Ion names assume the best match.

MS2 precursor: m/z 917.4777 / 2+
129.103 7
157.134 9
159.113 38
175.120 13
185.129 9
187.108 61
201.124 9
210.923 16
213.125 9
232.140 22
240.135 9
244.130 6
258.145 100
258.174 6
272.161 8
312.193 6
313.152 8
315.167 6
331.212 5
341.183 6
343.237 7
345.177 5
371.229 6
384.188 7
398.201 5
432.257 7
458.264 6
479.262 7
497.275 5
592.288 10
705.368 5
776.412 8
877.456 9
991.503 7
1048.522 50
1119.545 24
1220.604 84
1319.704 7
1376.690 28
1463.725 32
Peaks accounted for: 157.134 [internal AL-CO]; 159.113 [a2]; 175.120 [y1]; 185.129 [internal AL]; 187.108 [b2]; 201.124 [internal LS]; 232.140 [y2]; 240.135 [b3-H2O]; 244.130 [internal SGV]; 258.145 [b3]; 272.161 [internal ALS]; 331.212 [y3]; 343.237 [a4]; 345.177 [internal SGVT]; 371.229 [b4]; 432.257 [y4]; 458.264 [b5]; 497.275 [b6-H2O]; 592.288 [y5]; 705.368 [y6]; 776.412 [y7]; 877.456 [y8]; 991.503 [y9]; 1048.522 [y10]; 1119.545 [y11]; 1220.604 [y12]; 1376.690 [y14]; 1463.725 [y15]
Call: SVALSGVTAGNTALC(cam)TVGR
Match probability: 99%
Modified residues: carbamidomethylation on C15; Elemental formula: C75H132N24O27S; Theoretical neutral mass: 1832.9414 Da; Matched intensity: 87%; Bond coverage: 16 of 18; Order not fixed by the main ion series: S1-V2, G6-V7

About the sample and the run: organism=Cupriavidus necator H16. Sample details: strain: Re2058/pCB113 (derived from H16); material: promoter pull-down eluate from crude protein extract; medium: mineral salts medium with canola oil and urea; treatment: promoter DNA pull-down. The sample was digested using trypsin. Data acquired on Q Exactive HF. Where isotope peaks gave a fragment's charge, it was converted to its singly charged m/z.